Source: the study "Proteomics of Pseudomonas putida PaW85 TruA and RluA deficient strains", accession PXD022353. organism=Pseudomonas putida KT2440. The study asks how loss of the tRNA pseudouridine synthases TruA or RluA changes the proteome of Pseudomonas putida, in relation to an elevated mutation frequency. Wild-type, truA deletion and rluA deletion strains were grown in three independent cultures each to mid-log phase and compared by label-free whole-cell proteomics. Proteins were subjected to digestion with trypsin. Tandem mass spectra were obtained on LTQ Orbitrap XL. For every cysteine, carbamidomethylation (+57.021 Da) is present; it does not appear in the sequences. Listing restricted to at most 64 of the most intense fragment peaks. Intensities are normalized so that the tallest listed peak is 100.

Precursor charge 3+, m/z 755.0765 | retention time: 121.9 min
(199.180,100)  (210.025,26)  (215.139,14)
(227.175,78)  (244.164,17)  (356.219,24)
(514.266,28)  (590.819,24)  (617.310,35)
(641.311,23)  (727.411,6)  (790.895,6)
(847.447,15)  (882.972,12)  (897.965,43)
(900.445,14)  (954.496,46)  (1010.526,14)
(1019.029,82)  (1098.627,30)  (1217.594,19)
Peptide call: LLELTLTDHEPAEKTQVTPK
Estimated confidence: highly likely
Theoretical neutral mass: 2262.2107 Da
Share of listed intensity explained: 71%
Bonds covered: 7 of 19
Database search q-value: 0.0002
Measured neutral mass: 2262.208 Da
Ions assigned: 199.180 is a2 | 215.139 is int LT | 227.175 is b2 | 244.164 is y2 | 356.219 is b3 | 790.895 is y14^2+ | 847.447 is y15^2+ | 897.965 is y16^2+ | 954.496 is y17^2+ | 1010.526 is b18^2+ | 1019.029 is y18^2+ | 1098.627 is y10